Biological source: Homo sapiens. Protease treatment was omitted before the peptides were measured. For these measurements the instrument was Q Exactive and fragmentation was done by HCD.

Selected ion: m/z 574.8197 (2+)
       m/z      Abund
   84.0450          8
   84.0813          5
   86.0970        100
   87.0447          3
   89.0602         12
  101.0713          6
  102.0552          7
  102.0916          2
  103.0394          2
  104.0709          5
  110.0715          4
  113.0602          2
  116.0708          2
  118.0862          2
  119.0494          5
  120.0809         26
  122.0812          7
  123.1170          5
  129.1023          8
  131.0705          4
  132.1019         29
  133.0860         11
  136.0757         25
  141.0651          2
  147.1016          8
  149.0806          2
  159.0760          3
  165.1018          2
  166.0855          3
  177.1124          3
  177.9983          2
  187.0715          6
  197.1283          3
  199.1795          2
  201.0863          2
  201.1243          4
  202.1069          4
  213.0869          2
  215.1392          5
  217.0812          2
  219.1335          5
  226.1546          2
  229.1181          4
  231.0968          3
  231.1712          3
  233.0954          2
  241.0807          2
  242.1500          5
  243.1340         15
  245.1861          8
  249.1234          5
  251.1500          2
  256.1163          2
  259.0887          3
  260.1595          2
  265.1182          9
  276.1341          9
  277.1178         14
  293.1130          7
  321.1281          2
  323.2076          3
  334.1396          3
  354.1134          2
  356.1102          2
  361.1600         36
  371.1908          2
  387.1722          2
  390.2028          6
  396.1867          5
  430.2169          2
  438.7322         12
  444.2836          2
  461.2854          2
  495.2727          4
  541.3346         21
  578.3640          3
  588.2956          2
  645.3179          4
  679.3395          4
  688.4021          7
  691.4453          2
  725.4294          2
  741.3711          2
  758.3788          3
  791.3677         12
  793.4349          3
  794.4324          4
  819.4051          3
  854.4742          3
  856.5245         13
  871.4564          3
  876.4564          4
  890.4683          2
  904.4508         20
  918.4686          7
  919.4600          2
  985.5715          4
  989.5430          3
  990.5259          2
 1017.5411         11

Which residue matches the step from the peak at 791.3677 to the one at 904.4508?
The match is leucine or isoleucine (L/I): gap 113.0831, residue mass 113.0841.

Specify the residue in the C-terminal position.
L/I, leucine or isoleucine.

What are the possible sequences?
YENLRDILL, 0.99

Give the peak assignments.
84.0450 → imm(E-18)
86.0970 → imm(L/I)
102.0552 → imm(E)
132.1019 → y1
136.0757 → imm(Y)
245.1861 → y2
265.1182 → a2
293.1130 → b2
396.1867 → b6^2
791.3677 → b6
856.5245 → y7
876.4564 → a7
904.4508 → b7
985.5715 → y8
989.5430 → a8
1017.5411 → b8

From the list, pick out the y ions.
y1, y2, y7 and y8.